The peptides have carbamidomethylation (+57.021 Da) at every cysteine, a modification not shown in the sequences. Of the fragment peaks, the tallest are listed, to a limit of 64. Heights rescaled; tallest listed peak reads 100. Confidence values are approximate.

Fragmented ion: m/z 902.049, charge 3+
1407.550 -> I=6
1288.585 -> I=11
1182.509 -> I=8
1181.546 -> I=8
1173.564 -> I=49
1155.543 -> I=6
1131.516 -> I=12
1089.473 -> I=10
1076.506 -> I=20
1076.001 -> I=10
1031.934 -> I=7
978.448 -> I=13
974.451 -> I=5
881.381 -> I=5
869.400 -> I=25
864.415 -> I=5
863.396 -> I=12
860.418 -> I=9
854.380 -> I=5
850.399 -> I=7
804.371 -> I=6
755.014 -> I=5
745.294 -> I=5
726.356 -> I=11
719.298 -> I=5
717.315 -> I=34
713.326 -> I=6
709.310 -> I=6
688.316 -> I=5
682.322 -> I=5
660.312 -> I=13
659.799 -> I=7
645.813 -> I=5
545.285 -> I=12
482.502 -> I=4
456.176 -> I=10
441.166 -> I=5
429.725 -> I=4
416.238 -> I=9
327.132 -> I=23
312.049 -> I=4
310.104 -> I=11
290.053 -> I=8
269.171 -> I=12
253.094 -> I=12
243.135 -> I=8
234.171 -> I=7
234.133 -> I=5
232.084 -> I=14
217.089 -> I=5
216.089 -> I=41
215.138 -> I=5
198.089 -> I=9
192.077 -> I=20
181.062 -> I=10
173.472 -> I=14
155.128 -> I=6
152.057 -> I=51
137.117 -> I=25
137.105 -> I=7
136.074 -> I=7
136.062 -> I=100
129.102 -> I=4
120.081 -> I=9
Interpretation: S[+79.9663]QEEPK[+8.0142]DTFEHDPSESIDEFNK[+8.0142]
Match probability: 90%
Other contenders: SQEEPK[+8.0142]DT[+79.9663]FEHDPSESIDEFNK[+8.0142] - 5%
These differ only in where the modification sits.
Mods: phosphorylation on S1, a heavy SILAC label on K6 and a heavy SILAC label on K22
Molecular formula: C99[13C]12H163N24[15N]4O48P
Backbone bonds with an ion: 10 of 21
From protein: Bcl-2-associated transcription factor 1 (BCLAF1, Q9NYF8)
Neutral mass: 2703.125 Da
Stretches of unproven order: S1-E4, P5-E10, S14-I17
Annotation (top candidate): immonium F at 120.081, y_1-H2O at 137.117, y_1 at 155.128, b_2-H3PO4 at 198.089, y_2 at 269.171, b_3-H3PO4 at 327.132, y_3 at 416.238, b_4-H3PO4 at 456.176, y_4 at 545.285, b_11-H3PO4^2 at 659.799, y_5 at 660.312, y_12^2 at 713.326, b_12-H3PO4^2 at 717.315, internal-PK[+8.0142]DTFE at 726.356, b_7-H3PO4 at 804.371, precursor-H3PO4^3 at 869.400, y_18^2 at 1076.001, y_9 at 1076.506, y_19-H2O^2 at 1131.516, y_10-H2O at 1155.543, y_10 at 1173.564, y_11 at 1288.585

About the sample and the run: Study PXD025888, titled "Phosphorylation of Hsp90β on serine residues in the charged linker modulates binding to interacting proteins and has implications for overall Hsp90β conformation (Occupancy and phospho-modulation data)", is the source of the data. Derived from Homo sapiens. Acquired on Orbitrap Fusion.